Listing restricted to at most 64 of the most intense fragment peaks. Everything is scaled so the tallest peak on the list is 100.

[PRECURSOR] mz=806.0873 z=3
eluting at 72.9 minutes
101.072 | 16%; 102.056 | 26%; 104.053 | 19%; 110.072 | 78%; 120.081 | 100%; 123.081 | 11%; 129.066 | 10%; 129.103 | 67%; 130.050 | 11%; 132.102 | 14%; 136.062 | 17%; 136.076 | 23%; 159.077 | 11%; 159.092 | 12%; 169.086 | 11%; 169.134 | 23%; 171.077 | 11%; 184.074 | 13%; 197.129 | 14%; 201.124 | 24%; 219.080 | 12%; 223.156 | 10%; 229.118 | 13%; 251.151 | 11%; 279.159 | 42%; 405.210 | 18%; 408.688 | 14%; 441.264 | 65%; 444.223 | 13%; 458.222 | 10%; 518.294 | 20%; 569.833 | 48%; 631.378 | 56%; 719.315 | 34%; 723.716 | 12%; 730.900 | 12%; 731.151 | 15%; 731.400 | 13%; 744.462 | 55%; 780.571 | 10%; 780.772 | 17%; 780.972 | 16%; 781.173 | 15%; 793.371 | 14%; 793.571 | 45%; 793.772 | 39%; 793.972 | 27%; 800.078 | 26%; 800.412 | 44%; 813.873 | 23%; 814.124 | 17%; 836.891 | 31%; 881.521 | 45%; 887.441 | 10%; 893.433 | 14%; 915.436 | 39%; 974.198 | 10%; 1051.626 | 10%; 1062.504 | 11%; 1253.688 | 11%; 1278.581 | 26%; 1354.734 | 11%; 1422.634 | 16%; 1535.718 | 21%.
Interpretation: RTGEMSGPVFTDSGIHIILRTE (confident)
PTMs: none; Monoisotopic mass: 2415.2216 Da; Share of listed intensity explained: 63%; Backbone bonds with an ion: 14 of 21; Source protein: Peptidyl-prolyl cis-trans isomerase NIMA-interacting 1 (Pin1, Q9QUR7); Position in protein: 144-165; Organism: Mus musculus; Measured neutral mass: 2415.240 Da; Order taken from the database: R1-E4, M5-G7, R20-E22
Peaks accounted for:
102.056	imm(E)
104.053	imm(M)
110.072	imm(H)
120.081	imm(F)
130.050	y1-H2O
159.077	internal TG
169.134	internal PV-CO
197.129	internal PV
219.080	internal MS
223.156	internal IH-CO
251.151	internal IH
405.210	y3
408.688	b8(2+)
441.264	y7(2+)
444.223	b4
458.222	b9(2+)
518.294	y4
569.833	y10(2+)
631.378	y5
719.315	b7
744.462	y6
800.078	precursor-H2O(3+)
800.412	precursor-NH3(3+)
836.891	b16(2+)
881.521	y7
887.441	a9
893.433	b17(2+)
915.436	b9
1051.626	y9
1062.504	b10
1253.688	y11
1278.581	b12
1354.734	y12
1422.634	b14
1535.718	b15

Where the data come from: Sample source (organism): Mus musculus. Sample details: material: brain; strain: C57BL/KS; genotype: Lepr db/+; health: lean control; time: age 15 weeks. The samples were not digested with a protease. Peptide fragmentation: HCD.